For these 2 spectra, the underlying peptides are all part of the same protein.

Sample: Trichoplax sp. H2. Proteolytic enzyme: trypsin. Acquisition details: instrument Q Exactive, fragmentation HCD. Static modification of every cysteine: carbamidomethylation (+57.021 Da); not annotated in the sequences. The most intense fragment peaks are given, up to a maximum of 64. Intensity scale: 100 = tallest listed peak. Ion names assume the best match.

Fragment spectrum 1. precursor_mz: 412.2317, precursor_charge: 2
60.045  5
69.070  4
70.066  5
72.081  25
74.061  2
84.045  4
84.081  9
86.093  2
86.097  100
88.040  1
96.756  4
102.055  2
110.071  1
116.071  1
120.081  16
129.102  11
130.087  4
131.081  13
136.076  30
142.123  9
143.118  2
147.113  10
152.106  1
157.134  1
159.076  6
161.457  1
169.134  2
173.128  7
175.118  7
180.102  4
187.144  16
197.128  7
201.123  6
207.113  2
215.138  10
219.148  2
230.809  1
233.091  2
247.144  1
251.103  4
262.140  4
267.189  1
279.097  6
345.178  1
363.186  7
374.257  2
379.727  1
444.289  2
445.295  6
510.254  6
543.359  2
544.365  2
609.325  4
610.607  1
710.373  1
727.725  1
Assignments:
147.11 → y1 +K
262.14 → y2 +D
363.19 → y3 +T
510.25 → y4 +F
609.33 → y5 +V
710.37 → y6 +T
215.14 → b2 +IT
129.10 → y1-H2O
130.09 → y1-NH3
345.18 → y3-H2O
197.13 → b2-H2O
187.14 → a2
173.13 → int. TV-CO
201.12 → int. TV
219.15 → int. VF-CO
247.14 → int. VF
72.08 → Imm-V
74.06 → Imm-T
84.08 → Imm-K-NH3
86.10 → Imm-L/I
88.04 → Imm-D
120.08 → Imm-F
Proposed peptides:
  ITVFTDK (confidence 0.99)

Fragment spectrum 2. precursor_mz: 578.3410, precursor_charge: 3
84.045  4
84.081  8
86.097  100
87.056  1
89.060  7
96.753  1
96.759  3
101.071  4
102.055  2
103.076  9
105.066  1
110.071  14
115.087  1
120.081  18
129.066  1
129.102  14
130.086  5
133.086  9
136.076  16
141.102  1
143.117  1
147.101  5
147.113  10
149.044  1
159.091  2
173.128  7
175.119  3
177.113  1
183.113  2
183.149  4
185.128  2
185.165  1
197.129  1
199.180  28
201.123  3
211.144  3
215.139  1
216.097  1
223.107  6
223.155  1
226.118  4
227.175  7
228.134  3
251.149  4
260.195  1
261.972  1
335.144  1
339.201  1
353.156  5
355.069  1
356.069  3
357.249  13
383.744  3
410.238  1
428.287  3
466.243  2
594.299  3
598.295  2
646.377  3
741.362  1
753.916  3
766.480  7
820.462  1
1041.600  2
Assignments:
147.11 → y1 +K
260.20 → y2 +I
357.25 → y3 +P
428.29 → y4 +A
766.48 → y7 +PQL
383.74 → y7(2+)
1041.60 → y9 +QF
646.38 → y11(2+) +HL
753.92 → y13(2+) +SQ
227.18 → b2 +LI
820.46 → b7
129.10 → y1-H2O
130.09 → y1-NH3
199.18 → a2
173.13 → int. IS-CO
183.11 → int. IS-H2O
183.15 → int. PI-CO
185.13 → int. LA
201.12 → int. IS
211.14 → int. PI
216.10 → int. SQ
223.16 → int. HL-CO
226.12 → int. PQ
251.15 → int. HL
335.14 → int. SQH-H2O
339.20 → int. PQL
353.16 → int. SQH
410.24 → int. PQLA
466.24 → int. ISQH
84.05 → Imm-Q-NH3
84.08 → Imm-K-NH3
86.10 → Imm-L/I
101.07 → Imm-Q
110.07 → Imm-H
120.08 → Imm-F
Proposed peptides:
  LISQHLQFPQLAPIK (confidence 0.99)

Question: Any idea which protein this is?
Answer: ATP-citrate synthase (TRIADDRAFT_22398, B3RQH9, Trichoplax adhaerens).

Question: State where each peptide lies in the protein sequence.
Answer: LISQHLQFPQLAPIK (14-28), ITVFTDK (476-482).

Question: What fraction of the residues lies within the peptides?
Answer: Residue count: 22 covered of 1088 total (2%).